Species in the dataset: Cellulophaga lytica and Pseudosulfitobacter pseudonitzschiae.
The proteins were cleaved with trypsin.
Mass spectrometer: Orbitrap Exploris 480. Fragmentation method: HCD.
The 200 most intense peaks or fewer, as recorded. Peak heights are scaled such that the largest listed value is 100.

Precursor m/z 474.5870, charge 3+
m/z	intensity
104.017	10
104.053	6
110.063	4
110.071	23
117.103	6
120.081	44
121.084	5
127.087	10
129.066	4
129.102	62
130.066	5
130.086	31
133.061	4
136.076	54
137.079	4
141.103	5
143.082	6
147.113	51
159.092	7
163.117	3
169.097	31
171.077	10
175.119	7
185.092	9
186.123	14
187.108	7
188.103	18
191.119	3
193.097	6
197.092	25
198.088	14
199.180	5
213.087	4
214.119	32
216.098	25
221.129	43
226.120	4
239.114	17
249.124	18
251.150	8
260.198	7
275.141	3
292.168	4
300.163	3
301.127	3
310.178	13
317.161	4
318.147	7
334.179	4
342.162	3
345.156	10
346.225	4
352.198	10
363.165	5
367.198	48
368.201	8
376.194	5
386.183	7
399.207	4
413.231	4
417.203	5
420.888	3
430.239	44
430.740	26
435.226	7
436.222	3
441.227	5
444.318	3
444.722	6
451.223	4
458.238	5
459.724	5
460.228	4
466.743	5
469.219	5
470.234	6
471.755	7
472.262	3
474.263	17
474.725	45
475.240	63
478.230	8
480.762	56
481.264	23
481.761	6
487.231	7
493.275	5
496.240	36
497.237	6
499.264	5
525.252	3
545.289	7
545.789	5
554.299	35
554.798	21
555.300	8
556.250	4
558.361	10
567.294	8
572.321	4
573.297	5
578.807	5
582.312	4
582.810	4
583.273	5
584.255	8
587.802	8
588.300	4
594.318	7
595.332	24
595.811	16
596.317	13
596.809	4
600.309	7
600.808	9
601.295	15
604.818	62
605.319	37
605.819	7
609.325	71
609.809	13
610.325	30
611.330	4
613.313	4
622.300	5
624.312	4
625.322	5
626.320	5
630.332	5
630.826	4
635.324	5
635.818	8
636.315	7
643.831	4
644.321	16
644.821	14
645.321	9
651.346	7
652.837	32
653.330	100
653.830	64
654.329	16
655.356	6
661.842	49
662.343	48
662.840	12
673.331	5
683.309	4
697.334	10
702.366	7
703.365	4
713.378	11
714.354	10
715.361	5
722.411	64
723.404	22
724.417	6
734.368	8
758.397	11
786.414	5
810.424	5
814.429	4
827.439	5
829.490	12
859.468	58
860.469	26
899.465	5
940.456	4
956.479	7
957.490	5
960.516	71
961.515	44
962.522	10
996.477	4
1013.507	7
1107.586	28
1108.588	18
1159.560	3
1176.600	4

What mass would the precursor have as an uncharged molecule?
That works out to 1420.739 Da: (m/z − 1.00728) × 3.

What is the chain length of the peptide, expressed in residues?
12 residues long.

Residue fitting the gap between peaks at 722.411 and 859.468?
The spacing comes out at 137.057. That corresponds to histidine (H), residue mass 137.059.

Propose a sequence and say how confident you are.
VNTFTHILEGYK (99%)

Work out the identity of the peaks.
653.330  y11-17^2+
960.516  y8
609.325  y5
722.411  y6
653.830  y11-17^2+ M+1
129.102  y1-18
604.818  y10^2+
859.468  y7
480.762  y8^2+
136.076  imm Y
147.113  y1
661.842  y11^2+
367.198  y3
662.343  y11^2+ M+1
961.515  y8 M+1
430.239  y7^2+
120.081  imm F
221.129  TF-28 internal
605.319  y10^2+ M+1
496.240  y4
554.299  y9^2+
652.837  y11-18^2+
214.119  b2
130.086  y1-17
610.325  y5 M+1
1107.586  y9
430.740  y7^2+ M+1
860.469  y7 M+1
197.092  b2-17
216.098  NT internal
110.071  imm H
481.264  y8^2+ M+1
554.798  y9^2+ M+1
249.124  TF internal
188.103  NT-28 internal
1108.588  y9 M+1
239.114  TH internal
654.329  y11-17^2+ M+2
595.811  y10-18^2+
186.123  a2
198.088  NT-18 internal
310.178  y2
596.317  y10-18^2+ M+1
662.840  y11^2+ M+2
345.156  NTF-18 internal
352.198  THI internal
962.522  y8 M+2
478.230  y4-18
555.300  y9^2+ M+2
368.201  y3 M+1
251.150  HI internal
605.819  y10^2+ M+2
545.289  y9-18^2+
487.231  TFTH internal
471.755  y8-18^2+
386.183  FTH internal
481.761  y8^2+ M+2
493.275  HILE internal
499.264  FTHI internal
121.084  imm F M+1
545.789  y9-18^2+ M+1
363.165  NTF internal
683.309  b6-17
611.330  y5 M+2
292.168  y2-18
137.079  imm Y M+1
342.162  b6-17^2+

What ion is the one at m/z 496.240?
m/z 496.240 represents y4, namely the last 4 residues (EGYK), charge 1+.

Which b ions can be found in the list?
b2.

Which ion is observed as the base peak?
Ion y11-17^2+ is the peak at m/z 653.330: the last 11 residues (NTFTHILEGYK), charge 2+ after loss of ammonia.

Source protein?
Amidohydrolase (Celly_0272, F0RH69, Cellulophaga lytica), residues 793 to 804.